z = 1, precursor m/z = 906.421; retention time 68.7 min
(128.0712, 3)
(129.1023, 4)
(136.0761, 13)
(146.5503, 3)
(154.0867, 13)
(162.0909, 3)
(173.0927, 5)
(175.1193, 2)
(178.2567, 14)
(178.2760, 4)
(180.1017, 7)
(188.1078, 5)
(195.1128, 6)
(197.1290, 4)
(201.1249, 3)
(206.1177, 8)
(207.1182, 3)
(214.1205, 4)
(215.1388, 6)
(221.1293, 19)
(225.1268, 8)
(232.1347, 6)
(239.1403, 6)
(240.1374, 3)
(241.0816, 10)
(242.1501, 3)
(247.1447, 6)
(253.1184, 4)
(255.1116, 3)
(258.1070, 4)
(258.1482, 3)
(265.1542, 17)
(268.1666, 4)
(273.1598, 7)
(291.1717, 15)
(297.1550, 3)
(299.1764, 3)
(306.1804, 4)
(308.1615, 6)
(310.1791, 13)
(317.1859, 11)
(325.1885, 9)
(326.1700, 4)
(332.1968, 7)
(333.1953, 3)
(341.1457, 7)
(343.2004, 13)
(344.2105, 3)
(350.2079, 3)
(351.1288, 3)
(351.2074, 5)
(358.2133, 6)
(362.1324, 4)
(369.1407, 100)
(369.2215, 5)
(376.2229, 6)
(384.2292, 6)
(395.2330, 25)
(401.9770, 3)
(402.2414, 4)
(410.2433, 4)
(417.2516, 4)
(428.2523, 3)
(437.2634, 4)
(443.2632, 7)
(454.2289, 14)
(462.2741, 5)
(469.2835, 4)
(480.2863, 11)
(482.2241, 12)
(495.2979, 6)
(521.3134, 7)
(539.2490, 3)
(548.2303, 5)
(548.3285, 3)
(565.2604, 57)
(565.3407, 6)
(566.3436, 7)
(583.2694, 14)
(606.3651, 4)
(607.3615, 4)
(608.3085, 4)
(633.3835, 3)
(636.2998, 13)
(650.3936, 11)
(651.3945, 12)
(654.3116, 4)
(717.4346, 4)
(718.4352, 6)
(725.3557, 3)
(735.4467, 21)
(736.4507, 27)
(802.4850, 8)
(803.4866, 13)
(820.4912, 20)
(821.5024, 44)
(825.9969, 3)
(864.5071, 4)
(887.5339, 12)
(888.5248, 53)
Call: (-17.03)-QEQITAAY, 60% or (-17.03)-QEQLTAAY, 35%
I/L variants: identical fragment masses.
Precursor neutral mass: 905.414 Da
Fragment matches (first sequence): y(2) +AY (253.1184); b(2) +(-17.03)-QE (241.0816); b(3) +Q (369.1407); b(4) +I (482.2241); b(5) +T (583.2694); b(6) +A (654.3116); b(5)-H2O (565.2604); b(6)-H2O (636.2998); a(3) (341.1457); a(4) (454.2289); int(QIT-H2O) (325.1885); int(QIT) (343.2004); Y immonium (136.0761)

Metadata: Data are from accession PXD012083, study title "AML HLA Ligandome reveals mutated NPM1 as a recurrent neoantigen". The sample analysed here came from Homo sapiens. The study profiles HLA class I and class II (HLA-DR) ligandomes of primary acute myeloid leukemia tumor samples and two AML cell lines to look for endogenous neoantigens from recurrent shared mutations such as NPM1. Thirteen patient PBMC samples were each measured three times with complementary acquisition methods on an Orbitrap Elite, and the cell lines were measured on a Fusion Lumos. Prep note: protease digestion skipped. Peptide fragmentation: HCD.